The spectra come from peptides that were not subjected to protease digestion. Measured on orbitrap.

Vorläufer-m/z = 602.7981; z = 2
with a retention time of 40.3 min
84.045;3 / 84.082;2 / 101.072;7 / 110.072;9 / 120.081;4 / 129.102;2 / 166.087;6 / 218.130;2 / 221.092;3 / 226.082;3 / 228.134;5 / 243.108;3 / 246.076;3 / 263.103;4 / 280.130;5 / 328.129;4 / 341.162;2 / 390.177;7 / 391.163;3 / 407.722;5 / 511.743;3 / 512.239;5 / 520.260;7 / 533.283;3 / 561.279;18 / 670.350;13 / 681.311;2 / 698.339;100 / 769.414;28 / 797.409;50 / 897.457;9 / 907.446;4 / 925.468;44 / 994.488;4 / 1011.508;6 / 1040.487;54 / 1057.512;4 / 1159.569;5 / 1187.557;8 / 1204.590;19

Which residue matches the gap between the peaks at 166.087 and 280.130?
Between the peaks lies a gap of 114.043, matching asparagine (N), for which the residue mass is 114.043.

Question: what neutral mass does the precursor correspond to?
1203.582 Da, where the mass equals 2 times (m/z − 1.00728).

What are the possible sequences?
* RQFEHVQNF [0.99]

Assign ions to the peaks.
imm E-H2O = 84.045, imm Q = 101.072, imm H = 110.072, imm F = 120.081, y1 = 166.087, internal VQ = 228.134, internal QN = 243.108, y2-NH3 = 263.103, y2 = 280.130, b5-NH3^2+ = 341.162, y3-H2O = 390.177, y3-NH3 = 391.163, b8-NH3^2+ = 511.743, b8^2+ = 520.260, a4 = 533.283, b4 = 561.279, b5-NH3 = 681.311, b5 = 698.339, a6 = 769.414, b6 = 797.409, b7 = 925.468, parent = 1204.590

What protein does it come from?
Tripartite motif-containing protein 66 (TRIM66, O15016), residues 300 to 308.

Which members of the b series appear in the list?
b4, b5, b6, b7 and b8.

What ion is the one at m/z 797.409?
The identity of the m/z 797.409 peak is b6: the first 6 residues (RQFEHV), charge 1+.